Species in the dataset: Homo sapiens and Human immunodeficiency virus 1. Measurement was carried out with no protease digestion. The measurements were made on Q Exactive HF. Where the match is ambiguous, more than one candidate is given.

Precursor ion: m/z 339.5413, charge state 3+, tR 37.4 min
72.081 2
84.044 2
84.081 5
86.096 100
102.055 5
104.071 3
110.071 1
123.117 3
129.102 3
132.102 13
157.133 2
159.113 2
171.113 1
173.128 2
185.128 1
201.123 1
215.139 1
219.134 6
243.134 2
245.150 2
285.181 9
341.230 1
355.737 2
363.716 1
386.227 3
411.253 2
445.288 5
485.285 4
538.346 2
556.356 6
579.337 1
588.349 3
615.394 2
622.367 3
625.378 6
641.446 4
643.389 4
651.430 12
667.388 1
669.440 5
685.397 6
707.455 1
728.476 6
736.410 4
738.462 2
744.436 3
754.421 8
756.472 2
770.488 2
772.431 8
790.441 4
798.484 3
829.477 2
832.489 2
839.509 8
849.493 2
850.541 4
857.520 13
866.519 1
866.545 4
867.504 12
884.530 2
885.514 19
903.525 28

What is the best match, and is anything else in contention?
LARSKLESL (0.99)

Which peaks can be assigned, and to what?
{"132.102": "y1", "219.134": "y2", "832.489": "y7", "903.525": "y8", "185.128": "b2", "341.230": "b3", "556.356": "b5", "669.440": "b6", "798.484": "b7", "885.514": "b8", "201.123": "y2-H2O", "538.346": "b5-H2O", "651.430": "b6-H2O", "867.504": "b8-H2O", "157.133": "a2", "641.446": "a6", "770.488": "a7", "857.520": "a8", "215.139": "LE-CO internal", "243.134": "LE internal", "84.044": "immonium E-H2O", "84.081": "immonium K-NH3", "86.096": "immonium L/I", "102.055": "immonium E"}

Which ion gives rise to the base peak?
m/z 86.096, ion immonium L/I, the immonium ion of leucine or isoleucine.

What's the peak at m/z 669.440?
The identity of the m/z 669.440 peak is b6: the first 6 residues (LARSKL), charge 1+.

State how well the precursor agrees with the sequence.
Against the calculated m/z of 339.5415, the error is -0.5 ppm.

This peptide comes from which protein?
Alpha-taxilin (TXLNA, P40222, Homo sapiens), residues 236 to 244 (shared; other genes: 2).